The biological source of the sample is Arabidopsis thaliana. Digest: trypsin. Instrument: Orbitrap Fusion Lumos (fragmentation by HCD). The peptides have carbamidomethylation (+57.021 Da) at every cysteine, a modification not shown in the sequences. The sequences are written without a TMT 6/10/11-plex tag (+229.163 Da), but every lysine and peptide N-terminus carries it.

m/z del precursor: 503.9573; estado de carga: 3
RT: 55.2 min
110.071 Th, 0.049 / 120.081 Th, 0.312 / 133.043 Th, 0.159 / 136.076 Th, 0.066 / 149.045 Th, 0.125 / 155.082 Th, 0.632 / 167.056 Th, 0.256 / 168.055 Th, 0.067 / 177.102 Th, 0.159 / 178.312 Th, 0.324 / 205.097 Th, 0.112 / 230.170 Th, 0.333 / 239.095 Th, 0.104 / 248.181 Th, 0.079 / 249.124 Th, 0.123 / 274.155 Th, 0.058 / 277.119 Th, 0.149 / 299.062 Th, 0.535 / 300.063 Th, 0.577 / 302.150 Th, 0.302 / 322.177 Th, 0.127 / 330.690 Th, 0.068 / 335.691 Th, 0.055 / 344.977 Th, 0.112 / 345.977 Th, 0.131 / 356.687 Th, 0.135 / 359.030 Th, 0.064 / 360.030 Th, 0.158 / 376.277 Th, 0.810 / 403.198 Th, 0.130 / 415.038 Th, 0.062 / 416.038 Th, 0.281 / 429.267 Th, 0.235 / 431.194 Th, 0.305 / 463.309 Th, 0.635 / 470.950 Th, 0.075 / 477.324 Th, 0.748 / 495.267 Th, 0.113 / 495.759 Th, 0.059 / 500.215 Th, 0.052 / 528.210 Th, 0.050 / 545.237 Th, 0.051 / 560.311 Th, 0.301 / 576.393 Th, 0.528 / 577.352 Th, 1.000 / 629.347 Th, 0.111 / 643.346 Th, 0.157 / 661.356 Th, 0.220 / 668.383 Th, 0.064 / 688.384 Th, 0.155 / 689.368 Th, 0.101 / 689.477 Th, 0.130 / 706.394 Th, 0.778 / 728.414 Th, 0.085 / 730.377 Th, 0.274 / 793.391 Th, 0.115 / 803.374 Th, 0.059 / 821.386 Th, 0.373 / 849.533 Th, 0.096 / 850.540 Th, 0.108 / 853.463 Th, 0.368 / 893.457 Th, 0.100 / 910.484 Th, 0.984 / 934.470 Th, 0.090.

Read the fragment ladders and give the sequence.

In neutral form, the 3+ precursor at m/z 503.9573 has a mass of 1508.850 Da.

y ions: C-terminus first, starting mass water plus a proton (19.018):
y1 376.277: +357.259 = K(+229.16)
y2 477.324: +101.047 = T
y3 576.393: +99.069 = V
y4 689.477: +113.084 = L/I
MH+ - last y ion: 820.38 = a stretch that the mass alone does not identify

b ions: N-terminus first, starting mass one proton (1.007):
b? 429.267: +428.260 = a gap consistent with A + Q, after taking off the terminal +229.16
b? 560.311: +131.044 = M
b? 661.356: +101.045 = T
b? 821.386: +160.030 = C(+57.02)
b? 934.470: +113.084 = L/I
Subtracting water and the last b ion from MH+: 557.38 = a stretch that the mass alone does not identify

Together the steps give <428.260>MTCLVTK, with each open stretch written as its mass. Mass does not tell L from I, so L stands for either.

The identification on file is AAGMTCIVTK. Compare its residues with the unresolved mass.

(+229.16)-AAG weighs 428.259, for the gap of 428.260.
Calculated mass 1508.846 Da; observed 1508.850 Da.

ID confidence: confident, 99%
Matched peaks: 133.043 [imm(C(cam))]; 230.170 [tag ion]; 376.277 [y_1]; 429.267 [b_3]; 477.324 [y_2]; 560.311 [b_4]; 576.393 [y_3]; 643.346 [b_5-H2O]; 661.356 [b_5]; 689.477 [y_4]; 793.391 [a_6]; 803.374 [b_6-H2O]; 821.386 [b_6]; 934.470 [b_7]